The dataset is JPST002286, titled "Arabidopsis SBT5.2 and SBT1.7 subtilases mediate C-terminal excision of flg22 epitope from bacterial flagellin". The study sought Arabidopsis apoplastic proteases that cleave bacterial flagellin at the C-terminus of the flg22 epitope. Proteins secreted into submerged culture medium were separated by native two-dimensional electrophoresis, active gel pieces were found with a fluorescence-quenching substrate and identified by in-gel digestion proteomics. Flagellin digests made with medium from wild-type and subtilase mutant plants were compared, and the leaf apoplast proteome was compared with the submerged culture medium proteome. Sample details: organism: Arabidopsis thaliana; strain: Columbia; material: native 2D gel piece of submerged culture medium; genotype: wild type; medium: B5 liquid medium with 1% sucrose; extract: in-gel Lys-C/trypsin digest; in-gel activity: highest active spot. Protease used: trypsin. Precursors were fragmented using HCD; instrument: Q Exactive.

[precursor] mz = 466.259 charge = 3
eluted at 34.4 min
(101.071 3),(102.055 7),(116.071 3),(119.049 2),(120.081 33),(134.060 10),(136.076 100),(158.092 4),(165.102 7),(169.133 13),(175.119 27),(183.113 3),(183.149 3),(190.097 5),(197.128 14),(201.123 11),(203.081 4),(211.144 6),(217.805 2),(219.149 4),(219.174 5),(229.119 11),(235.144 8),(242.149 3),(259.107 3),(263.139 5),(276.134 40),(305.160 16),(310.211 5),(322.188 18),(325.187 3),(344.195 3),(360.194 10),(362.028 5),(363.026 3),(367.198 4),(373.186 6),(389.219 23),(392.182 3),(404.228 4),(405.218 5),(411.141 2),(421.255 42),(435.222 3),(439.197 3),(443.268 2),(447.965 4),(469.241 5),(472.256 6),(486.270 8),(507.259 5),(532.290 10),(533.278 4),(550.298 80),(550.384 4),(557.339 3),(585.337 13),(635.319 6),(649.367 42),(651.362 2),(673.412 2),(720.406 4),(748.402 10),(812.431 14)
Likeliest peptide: FQLPVYVEVFR
P(correct): 99%
Close rivals: none found
Modified residues: none
Calculated monoisotopic mass: 1395.7551 Da
Explained intensity: 84%
Cleavages seen: 9 of 10
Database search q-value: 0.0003
Precursor neutral mass: 1395.755 Da
Fragment annotation:
y1+: 175.12
y2+: 322.19
y3+: 421.26
y4+: 550.30
y5+: 649.37
y5++: 325.19
y6+: 812.43
b2+: 276.13
b3+: 389.22
b4+: 486.27
b5+: 585.34
b6+: 748.40
y1-NH3+: 158.09
y2-NH3+: 305.16
y3-NH3+: 404.23
y4-H2O+: 532.29
b2-NH3+: 259.11
b4-NH3+: 469.24
a6+: 720.41
int(PV-CO): 169.13
int(LP-CO): 183.15
int(PV): 197.13
int(VE-CO): 201.12
int(LP): 211.14
int(VE): 229.12
int(VY-CO): 235.14
int(QL): 242.15
int(VY): 263.14
int(LPV): 310.21
int(PVY): 360.19
int(YVE): 392.18
Imm-Q: 101.07
Imm-E: 102.06
Imm-F: 120.08
Imm-Y: 136.08